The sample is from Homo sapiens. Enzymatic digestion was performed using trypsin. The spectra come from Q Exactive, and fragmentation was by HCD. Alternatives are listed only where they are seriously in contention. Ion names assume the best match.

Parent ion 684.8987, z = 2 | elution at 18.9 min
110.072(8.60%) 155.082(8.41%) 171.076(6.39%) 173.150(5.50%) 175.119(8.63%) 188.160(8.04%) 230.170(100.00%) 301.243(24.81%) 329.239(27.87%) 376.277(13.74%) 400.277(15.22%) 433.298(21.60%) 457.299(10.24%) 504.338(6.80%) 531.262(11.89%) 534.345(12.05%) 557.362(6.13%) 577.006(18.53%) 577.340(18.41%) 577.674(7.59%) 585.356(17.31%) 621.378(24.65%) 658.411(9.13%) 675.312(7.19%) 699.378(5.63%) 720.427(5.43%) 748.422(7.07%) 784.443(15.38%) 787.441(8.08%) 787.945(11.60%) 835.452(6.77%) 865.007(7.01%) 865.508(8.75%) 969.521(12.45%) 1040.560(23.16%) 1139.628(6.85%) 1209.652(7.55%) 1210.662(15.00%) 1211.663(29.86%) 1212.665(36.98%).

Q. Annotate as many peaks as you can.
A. y1 at 376.277, y2 at 433.298, y3 at 534.345, y4 at 621.378, y5 at 784.443, y7 at 969.521, y8 at 1040.560, b1 at 329.239, b2 at 400.277, b3 at 457.299, b4 at 585.356, b5 at 748.422, b6 at 835.452, a1 at 301.243, a4 at 557.362, a5 at 720.427, whole tag at 230.170

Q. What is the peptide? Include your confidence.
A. (+229.16)-VAGQYSTGK(+229.16) (confidence 99%)